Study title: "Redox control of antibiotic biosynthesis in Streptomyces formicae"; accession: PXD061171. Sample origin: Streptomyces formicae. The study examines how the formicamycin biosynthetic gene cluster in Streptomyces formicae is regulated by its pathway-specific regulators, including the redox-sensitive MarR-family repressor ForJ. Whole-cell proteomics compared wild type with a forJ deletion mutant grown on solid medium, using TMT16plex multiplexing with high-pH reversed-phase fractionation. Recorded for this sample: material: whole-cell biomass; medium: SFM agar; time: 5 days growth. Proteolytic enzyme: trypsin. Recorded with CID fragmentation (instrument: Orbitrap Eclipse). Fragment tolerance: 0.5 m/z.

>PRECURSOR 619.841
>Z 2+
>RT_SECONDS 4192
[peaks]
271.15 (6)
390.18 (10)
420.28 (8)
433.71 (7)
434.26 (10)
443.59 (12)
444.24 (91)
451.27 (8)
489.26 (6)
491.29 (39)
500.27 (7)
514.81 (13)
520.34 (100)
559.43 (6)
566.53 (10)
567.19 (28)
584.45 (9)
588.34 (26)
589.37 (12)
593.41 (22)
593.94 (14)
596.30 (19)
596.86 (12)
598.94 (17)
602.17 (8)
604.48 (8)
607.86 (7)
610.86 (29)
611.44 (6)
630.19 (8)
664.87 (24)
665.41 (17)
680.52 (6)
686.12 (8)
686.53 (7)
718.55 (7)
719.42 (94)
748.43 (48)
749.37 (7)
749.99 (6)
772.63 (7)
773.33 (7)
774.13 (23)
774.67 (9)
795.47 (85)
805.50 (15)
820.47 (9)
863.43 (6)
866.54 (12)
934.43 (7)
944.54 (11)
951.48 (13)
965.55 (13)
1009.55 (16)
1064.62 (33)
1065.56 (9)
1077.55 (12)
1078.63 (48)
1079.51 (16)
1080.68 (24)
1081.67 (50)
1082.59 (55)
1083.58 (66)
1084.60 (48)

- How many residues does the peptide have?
  Length: 8 residues.

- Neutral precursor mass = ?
  It is 1237.667 Da, since (m/z − 1.00728) × 2 gives that value.

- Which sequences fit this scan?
    (+304.21)-ADLDTMLR 99%

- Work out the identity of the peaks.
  [(271.15, "y2-NH3"), (491.29, "b2"), (520.34, "y4"), (604.48, "b3"), (610.86, "parent-H2O^2"), (719.42, "b4"), (748.43, "y6"), (749.37, "y6 M+1"), (820.47, "b5"), (863.43, "y7"), (934.43, "b6-NH3"), (951.48, "b6"), (1064.62, "b7"), (1065.56, "b7 M+1")]

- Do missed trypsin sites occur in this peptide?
  There are none.

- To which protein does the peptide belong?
  DNA alkylation repair enzyme (KY5_7688, A0A291QMG9), residues 80 to 87.

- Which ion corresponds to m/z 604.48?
  Ion: b3. m/z: 604.48. Corresponds to the first 3 residues (ADL), charge 1+.

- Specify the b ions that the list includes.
  b2, b3, b4, b5, b6 and b7.